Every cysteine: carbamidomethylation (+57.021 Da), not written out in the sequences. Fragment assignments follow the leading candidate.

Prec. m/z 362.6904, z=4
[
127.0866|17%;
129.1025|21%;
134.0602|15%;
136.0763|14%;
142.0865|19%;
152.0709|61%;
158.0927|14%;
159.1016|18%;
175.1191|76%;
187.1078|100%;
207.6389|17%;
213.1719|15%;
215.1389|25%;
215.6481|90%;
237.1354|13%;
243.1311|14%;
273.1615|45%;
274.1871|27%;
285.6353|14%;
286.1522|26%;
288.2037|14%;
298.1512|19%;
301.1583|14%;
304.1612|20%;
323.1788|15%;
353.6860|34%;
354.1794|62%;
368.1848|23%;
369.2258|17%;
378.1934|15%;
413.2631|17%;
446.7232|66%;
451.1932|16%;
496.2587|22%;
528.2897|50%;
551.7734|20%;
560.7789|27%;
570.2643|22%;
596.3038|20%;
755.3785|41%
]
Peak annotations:
175.1191  y1
304.1612  y2
570.2643  y4
285.6353  y4^2
755.3785  y6
378.1934  y6^2
446.7232  y7^2
298.1512  y7^3
496.2587  y8^2
560.7789  y9^2
158.0927  y1-NH3
286.1522  y2-H2O
551.7734  y9-H2O^2
187.1078  a2
237.1354  internal VH
Call: DVIEVHGKHEER
Probability: 99%
Competing matches: none
Modifications: none
Elemental formula: C61H98N20O21
Calculated monoisotopic mass: 1446.7215 Da
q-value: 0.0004
Residues the ladder does not order: D1-I3, G7-K8, H9-E10

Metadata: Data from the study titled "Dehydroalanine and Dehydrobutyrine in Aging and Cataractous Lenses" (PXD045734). This one is from Homo sapiens. Recorded for this sample: material: lens fiber cells; extract: urea-soluble fraction; lens region: inner nucleus. For digestion, trypsin was used. Instrument = Q Exactive; fragmentation = HCD.